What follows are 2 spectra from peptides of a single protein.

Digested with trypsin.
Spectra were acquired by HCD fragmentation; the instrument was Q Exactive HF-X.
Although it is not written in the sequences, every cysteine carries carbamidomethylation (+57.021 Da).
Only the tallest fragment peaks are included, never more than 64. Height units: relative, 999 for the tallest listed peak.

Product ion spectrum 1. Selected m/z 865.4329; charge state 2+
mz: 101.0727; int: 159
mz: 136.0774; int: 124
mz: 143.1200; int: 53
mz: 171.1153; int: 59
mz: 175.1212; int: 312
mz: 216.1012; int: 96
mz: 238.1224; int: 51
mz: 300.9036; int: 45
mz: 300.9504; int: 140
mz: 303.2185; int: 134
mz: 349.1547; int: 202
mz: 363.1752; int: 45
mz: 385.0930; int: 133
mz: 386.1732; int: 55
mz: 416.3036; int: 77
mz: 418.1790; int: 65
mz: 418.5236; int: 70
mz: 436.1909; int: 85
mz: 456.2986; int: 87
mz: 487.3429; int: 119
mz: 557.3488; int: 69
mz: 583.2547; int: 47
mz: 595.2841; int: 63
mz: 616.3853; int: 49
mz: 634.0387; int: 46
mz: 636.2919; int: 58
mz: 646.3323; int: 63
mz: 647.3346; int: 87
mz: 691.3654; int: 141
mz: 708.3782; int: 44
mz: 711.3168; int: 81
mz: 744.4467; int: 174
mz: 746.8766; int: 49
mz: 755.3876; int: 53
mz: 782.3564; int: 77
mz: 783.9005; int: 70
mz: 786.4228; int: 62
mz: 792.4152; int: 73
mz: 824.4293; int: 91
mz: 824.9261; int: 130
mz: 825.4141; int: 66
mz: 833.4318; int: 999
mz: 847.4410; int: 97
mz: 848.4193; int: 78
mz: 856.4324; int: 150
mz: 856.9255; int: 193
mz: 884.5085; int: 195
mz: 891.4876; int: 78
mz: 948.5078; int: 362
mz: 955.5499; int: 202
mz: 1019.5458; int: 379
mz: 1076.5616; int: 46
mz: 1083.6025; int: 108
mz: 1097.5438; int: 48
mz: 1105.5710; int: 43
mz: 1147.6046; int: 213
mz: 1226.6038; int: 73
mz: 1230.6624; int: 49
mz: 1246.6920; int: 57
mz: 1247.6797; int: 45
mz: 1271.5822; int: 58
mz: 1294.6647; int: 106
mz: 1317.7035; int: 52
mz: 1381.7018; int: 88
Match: YGQSFQAGM(ox)GAEAIKR
ID confidence: high, 99%
Labelled peaks: {"175.12": "y1", "303.22": "y2", "416.30": "y3", "487.34": "y4", "616.39": "y5", "744.45": "y7", "891.49": "y8", "948.51": "y9", "1019.55": "y10", "1147.60": "y11", "1294.66": "y12", "1381.70": "y13", "691.37": "y13^2", "755.39": "y14^2", "783.90": "y15^2", "349.15": "b3", "436.19": "b4", "583.25": "b5", "711.32": "b6", "782.36": "b7", "884.51": "y9-CH4SO", "955.55": "y10-CH4SO", "1083.60": "y11-CH4SO", "1317.70": "y13-CH4SO", "746.88": "y14-NH3^2", "418.18": "b4-H2O", "833.43": "parent-CH4SO^2", "856.43": "parent-H2O^2", "856.93": "parent-NH3^2", "101.07": "imm(Q)", "136.08": "imm(Y)"}

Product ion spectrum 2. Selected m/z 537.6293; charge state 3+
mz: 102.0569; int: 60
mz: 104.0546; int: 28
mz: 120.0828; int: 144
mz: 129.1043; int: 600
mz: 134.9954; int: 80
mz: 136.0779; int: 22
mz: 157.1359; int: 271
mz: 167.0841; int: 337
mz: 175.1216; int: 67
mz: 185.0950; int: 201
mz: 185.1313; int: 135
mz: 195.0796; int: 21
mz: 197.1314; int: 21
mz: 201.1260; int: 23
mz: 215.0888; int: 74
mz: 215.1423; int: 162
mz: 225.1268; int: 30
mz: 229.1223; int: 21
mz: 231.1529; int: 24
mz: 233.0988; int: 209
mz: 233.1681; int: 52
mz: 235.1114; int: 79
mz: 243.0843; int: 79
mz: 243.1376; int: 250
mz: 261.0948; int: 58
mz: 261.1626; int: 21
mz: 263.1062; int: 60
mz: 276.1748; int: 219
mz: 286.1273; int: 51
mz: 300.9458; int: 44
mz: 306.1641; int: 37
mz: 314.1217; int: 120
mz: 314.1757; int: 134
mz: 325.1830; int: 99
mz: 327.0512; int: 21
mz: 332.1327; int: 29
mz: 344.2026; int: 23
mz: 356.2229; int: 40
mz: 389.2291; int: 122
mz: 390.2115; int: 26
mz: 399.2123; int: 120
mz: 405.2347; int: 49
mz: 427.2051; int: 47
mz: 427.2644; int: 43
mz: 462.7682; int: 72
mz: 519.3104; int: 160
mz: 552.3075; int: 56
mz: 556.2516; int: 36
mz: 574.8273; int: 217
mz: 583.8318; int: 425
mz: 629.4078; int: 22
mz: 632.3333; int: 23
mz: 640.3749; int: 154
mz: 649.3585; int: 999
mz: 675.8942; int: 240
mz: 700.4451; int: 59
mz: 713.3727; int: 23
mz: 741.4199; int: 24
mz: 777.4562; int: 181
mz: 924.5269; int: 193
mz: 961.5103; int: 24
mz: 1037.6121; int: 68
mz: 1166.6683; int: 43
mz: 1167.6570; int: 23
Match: EMAIELFKPFVMR
ID confidence: high, 99%
Labelled peaks: {"175.12": "y1", "306.16": "y2", "405.23": "y3", "552.31": "y4", "649.36": "y5", "325.18": "y5^2", "777.46": "y6", "389.23": "y6^2", "924.53": "y7", "462.77": "y7^2", "1037.61": "y8", "519.31": "y8^2", "583.83": "y9^2", "640.37": "y10^2", "675.89": "y11^2", "741.42": "y12^2", "261.09": "b2", "332.13": "b3", "632.33": "y5-NH3", "574.83": "y9-H2O^2", "243.08": "b2-H2O", "314.12": "b3-H2O", "427.21": "b4-H2O", "556.25": "b5-H2O", "102.06": "a1", "233.10": "a2", "157.14": "int. AI-CO", "185.13": "int. AI", "215.14": "int. IE-CO", "225.13": "int. IE-H2O", "233.17": "int. LF-CO", "243.14": "int. IE", "261.16": "int. LF", "276.17": "int. FK", "314.18": "int. AIE", "344.20": "int. PFV", "356.22": "int. IEL", "390.21": "int. ELF", "427.26": "int. AIEL", "104.05": "imm(M)", "120.08": "imm(F)"}

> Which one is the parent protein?
DNA-directed RNA polymerase subunit beta' (rpoC, P77839, Brochothrix thermosphacta).

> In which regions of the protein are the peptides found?
YGQSFQAGMGAEAIKR (162-177), EMAIELFKPFVMR (360-372).

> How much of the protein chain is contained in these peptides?
The protein has 1053 residues and they cover 29 of them (3%).